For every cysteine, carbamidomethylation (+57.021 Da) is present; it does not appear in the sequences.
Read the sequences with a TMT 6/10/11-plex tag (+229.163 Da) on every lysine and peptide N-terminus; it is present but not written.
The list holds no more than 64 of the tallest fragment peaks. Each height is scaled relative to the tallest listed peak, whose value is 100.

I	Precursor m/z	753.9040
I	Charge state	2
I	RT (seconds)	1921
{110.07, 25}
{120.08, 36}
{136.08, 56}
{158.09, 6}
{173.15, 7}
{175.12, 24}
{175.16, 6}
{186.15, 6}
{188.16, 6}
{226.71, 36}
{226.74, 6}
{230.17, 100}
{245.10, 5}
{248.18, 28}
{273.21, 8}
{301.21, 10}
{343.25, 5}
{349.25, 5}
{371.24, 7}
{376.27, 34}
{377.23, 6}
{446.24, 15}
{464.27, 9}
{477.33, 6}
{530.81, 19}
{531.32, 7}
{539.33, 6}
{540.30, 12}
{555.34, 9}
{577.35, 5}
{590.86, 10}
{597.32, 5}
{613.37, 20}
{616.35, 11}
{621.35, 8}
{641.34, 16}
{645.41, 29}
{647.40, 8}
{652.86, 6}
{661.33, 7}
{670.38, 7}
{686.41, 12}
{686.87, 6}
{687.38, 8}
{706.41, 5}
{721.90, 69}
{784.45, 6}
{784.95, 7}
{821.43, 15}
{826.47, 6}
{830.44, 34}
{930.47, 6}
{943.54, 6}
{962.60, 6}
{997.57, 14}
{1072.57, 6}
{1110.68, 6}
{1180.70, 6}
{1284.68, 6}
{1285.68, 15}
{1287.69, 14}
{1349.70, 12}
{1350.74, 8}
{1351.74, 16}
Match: TDGLVDLEM(ox)LR, probability 90%
Theoretical neutral mass: 1505.7962 Da; Mass error: -1.8 ppm; Explained intensity: 33%; Bond coverage: 6 of 10; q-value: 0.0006; Stretches of unproven order: T1-D2, G3-L4, V5-D6, M9-L10
Peak identities: {"175.12": "y1", "446.24": "b2", "616.35": "b4", "830.44": "b6", "943.54": "b7", "1072.57": "b8", "158.09": "y1-NH3", "371.24": "y3-CH4SO", "613.37": "y5-CH4SO", "997.57": "y9-CH4SO", "721.90": "precursor-CH4SO^2+", "230.17": "whole tag"}

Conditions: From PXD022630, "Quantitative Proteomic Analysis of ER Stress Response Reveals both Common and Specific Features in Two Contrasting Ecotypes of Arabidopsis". The biological source of the sample is Arabidopsis thaliana. Sample details: material: whole seedlings. Proteolysis was carried out with trypsin. These are HCD spectra acquired on Q Exactive.